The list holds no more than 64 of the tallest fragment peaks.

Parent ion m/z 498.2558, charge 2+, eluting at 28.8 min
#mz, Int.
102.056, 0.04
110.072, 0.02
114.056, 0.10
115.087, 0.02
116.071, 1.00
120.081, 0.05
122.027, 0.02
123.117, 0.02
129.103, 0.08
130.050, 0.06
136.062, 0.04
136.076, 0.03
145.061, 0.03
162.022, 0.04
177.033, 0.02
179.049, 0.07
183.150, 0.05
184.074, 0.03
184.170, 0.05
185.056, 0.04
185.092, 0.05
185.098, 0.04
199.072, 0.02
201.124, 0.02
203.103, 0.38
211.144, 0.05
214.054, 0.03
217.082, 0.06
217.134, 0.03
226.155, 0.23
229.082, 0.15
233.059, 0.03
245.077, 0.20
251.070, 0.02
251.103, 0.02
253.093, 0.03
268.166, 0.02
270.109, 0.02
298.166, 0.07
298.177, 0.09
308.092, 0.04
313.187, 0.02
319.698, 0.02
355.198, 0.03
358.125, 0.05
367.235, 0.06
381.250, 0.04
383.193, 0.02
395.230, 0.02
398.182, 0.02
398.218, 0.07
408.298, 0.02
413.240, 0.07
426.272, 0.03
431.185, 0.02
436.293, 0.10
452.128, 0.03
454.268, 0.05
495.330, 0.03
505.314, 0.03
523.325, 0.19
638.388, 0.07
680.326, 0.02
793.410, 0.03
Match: (+42.01)-ADEPKPISP (confidence 99%)
Error: -0.1 ppm; Backbone bonds with an ion: 7 of 8; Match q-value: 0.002; From protein: Mitochondrial carnitine/acylcarnitine carrier protein (Slc25a20, Q9Z2Z6); Location: 2-10; Species: Mus musculus; Precursor neutral mass: 994.497 Da; Residues the ladder does not order: P4-K5
Assigned peaks: 102.056 [immonium E], 114.056 [b1], 116.071 [y1], 183.150 [int PI-CO], 185.092 [y2-H2O], 201.124 [int IS], 203.103 [y2], 211.144 [int PI], 217.082 [int DE-CO], 226.155 [int PK], 229.082 [b2], 245.077 [int DE], 298.177 [y3-H2O], 319.698 [y6 2+], 355.198 [int EPK], 358.125 [b3], 395.230 [y4-H2O], 413.240 [y4], 426.272 [int KPIS], 436.293 [int PKPI], 523.325 [y5-H2O], 638.388 [y6], 680.326 [b6], 793.410 [b7]

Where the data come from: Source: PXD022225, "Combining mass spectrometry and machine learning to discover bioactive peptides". Source species: Mus musculus. Experimental condition: material: liver; strain: C57BL/KS; genotype: Lepr db/+; health: lean control; time: age 15 weeks. Enzyme field: none; sample not digested. Method used for fragmentation: HCD.